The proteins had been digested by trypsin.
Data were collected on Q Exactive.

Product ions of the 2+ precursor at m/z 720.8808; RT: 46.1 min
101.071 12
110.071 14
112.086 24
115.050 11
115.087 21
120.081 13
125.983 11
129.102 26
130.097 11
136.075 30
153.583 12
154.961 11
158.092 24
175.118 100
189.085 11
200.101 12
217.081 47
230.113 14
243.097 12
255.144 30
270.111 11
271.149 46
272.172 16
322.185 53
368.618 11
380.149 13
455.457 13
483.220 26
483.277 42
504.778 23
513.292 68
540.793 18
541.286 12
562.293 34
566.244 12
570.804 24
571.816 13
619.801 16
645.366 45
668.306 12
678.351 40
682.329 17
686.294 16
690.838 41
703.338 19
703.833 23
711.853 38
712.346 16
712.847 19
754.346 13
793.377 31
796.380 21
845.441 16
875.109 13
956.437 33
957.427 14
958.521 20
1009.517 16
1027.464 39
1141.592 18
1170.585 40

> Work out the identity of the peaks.
112.086: imm R-17, 115.050: b2, 136.075: imm Y, 158.092: y1-17, 175.118: y1, 255.144: y2-17, 271.149: b3, 272.172: y2, 483.220: b5, 645.366: y5, 796.380: b8, 845.441: y7, 958.521: y8, 1170.585: y10

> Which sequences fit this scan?
GGRPDLAEPYLPR (prob. 99%)

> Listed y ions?
y1, y2, y5, y7, y8 and y10.

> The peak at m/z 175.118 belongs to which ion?
m/z 175.118 represents y1, namely the last residue (R), charge 1+.

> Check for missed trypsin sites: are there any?
It has none.